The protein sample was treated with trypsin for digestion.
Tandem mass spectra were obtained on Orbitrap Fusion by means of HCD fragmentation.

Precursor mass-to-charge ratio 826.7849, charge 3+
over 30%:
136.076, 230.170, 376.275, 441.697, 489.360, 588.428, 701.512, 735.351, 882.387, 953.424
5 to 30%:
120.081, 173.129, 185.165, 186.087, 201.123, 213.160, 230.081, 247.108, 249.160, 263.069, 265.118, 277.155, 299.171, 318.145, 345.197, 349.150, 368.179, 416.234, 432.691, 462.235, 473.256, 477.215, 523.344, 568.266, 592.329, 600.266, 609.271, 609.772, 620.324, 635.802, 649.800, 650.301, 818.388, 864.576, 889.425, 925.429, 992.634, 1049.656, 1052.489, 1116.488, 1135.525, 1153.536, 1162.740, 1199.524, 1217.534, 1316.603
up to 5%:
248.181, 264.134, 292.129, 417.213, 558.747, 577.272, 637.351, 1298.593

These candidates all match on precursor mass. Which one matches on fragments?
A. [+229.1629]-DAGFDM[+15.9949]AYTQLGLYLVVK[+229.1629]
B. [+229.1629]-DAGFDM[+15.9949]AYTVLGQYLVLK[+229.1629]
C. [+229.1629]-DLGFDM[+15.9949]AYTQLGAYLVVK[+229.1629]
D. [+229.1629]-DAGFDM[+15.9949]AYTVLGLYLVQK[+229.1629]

[+229.1629]-DAGFDM[+15.9949]AYTVLGQYLVLK[+229.1629] (B). Matched b and y ions: 10 for A, 18 for B, 2 for C and 14 for D.

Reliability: confident, 99%
Explained peaks:
120.081	immonium F
136.076	immonium Y
173.129	int. TV-28
185.165	int. VL-28
186.087	int. GQ
201.123	int. TV
213.160	int. VL
230.170	whole tag
247.108	int. YT-18
249.160	int. YL-28
263.069	int. DM[+15.9949]
264.134	int. QY-28
265.118	int. YT
277.155	int. YL
292.129	int. QY
299.171	int. LGQ
345.197	b1
349.150	int. GQY
376.275	y1
416.234	b2
462.235	int. LGQY
473.256	b3
489.360	y2
588.428	y3
592.329	a4
620.324	b4
701.512	y4
735.351	b5
818.388	b6-64
864.576	y5
882.387	b6
889.425	b7-64
925.429	a7
953.424	b7
992.634	y6
1049.656	y7
1052.489	b8-64
1116.488	b8
1153.536	b9-64
1162.740	y8
1199.524	b9-18
1217.534	b9
1298.593	b10-18
1316.603	b10